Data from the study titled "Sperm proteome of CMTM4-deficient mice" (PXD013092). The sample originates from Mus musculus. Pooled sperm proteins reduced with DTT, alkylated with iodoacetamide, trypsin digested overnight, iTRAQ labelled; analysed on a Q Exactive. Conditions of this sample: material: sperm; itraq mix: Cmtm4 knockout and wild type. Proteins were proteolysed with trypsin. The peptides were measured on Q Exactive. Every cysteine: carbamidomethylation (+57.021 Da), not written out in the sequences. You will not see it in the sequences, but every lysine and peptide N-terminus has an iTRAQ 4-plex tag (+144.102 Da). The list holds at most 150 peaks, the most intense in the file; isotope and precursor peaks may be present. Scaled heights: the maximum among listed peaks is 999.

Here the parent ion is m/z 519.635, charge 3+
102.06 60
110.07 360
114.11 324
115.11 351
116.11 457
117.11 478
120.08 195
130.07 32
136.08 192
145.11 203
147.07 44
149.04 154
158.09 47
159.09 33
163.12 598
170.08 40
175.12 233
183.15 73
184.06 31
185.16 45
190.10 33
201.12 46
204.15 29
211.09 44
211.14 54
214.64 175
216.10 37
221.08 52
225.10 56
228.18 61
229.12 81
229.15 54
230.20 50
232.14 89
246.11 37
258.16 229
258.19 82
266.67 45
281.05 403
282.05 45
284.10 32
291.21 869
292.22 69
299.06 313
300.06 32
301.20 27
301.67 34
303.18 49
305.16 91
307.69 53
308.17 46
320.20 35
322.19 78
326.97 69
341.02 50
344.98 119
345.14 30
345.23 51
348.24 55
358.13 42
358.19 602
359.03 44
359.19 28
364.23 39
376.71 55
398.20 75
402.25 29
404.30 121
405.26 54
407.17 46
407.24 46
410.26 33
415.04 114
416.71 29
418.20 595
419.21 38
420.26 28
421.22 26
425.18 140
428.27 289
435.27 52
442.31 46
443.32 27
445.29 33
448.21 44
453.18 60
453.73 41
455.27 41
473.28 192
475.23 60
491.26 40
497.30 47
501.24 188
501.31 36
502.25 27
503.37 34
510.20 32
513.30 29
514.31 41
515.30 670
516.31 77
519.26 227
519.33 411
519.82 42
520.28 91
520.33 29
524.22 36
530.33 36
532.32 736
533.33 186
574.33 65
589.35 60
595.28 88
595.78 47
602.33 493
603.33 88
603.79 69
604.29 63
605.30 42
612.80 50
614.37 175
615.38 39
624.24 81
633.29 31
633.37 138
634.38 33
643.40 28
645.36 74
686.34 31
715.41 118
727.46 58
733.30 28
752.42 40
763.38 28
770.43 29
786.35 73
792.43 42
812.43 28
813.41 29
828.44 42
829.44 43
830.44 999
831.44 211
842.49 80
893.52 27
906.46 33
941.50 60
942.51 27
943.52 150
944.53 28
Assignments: 291.21 (y1 +K), 428.27 (y2 +H), 214.64 (y2++), 515.30 (y3 +S), 258.16 (y3++), 614.37 (y4 +V), 307.69 (y4++), 727.46 (y5 +L), 364.23 (y5++), 842.49 (y6 +D), 258.19 (b1 +L), 345.23 (b2 +S), 473.28 (b3 +Q), 602.33 (b4 +E), 715.41 (b5 +L), 830.44 (b6 +D), 943.52 (b7 +L), 410.26 (y2-H2O), 497.30 (y3-H2O), 455.27 (b3-H2O), 812.43 (b6-H2O), 813.41 (b6-NH3), 230.20 (a1), 445.29 (a3), 574.33 (a4), 345.14 (internal-SQE), 102.06 (Imm-E), 110.07 (Imm-H), 145.11 (cleaved tag), 114.11 (tag reporter), 115.11 (tag reporter), 116.11 (tag reporter), 117.11 (tag reporter), 292.22 (y1 13C), 516.31 (y3 13C), 603.33 (b4 13C), 615.38 (y4 13C), 831.44 (b6 13C), 944.53 (b7 13C)
Candidate: LSQELDLVSHK (0.99)
Mods: only the fixed ones
Molecular formula: C63[13C]6H117N17[15N]2O21
Monoisotopic mass: 1555.8813 Da
Matched intensity: 44%
Protein: Nucleobindin-2 (Nucb2, P81117)
Residues: 88-98
Species: Mus musculus
Measured neutral mass: 1555.883 Da
Order not fixed by the main ion series: none